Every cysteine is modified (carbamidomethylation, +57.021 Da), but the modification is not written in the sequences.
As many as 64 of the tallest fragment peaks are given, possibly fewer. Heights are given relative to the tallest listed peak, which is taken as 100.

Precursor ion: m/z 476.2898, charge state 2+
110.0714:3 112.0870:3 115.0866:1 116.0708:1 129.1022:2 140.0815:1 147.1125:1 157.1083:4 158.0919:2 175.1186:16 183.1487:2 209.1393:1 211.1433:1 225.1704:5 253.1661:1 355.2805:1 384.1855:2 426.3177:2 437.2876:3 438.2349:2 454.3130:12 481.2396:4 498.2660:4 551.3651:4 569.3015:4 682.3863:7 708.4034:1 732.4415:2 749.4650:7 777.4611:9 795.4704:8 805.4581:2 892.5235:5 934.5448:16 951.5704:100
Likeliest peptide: RLLAPEPR
Assignment confidence: 70%
Lower-ranked matches: nothing close
Assignments: 112.0870 [immonium R-NH3], 157.1083 [y1-H2O], 158.0919 [y1-NH3], 175.1186 [y1], 253.1661 [b2-NH3], 355.2805 [a3], 384.1855 [y3-NH3], 426.3177 [a4], 437.2876 [b4-NH3], 454.3130 [b4], 481.2396 [y4-NH3], 498.2660 [y4], 551.3651 [b5], 569.3015 [y5], 682.3863 [y6], 749.4650 [a7], 777.4611 [b7], 795.4704 [y7], 951.5704 [p]

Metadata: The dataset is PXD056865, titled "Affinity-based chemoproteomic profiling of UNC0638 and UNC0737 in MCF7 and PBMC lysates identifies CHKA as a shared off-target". Biological source: Homo sapiens. Conditions of this sample: strain: peripheral blood mononuclear cells; material: whole cell lysate; extract: affinity pull-down on immobilised UNC0965 (biotinylated UNC0638). The digesting enzyme was trypsin. The data come from Q Exactive. Note that fragments of known charge are reported as if singly charged.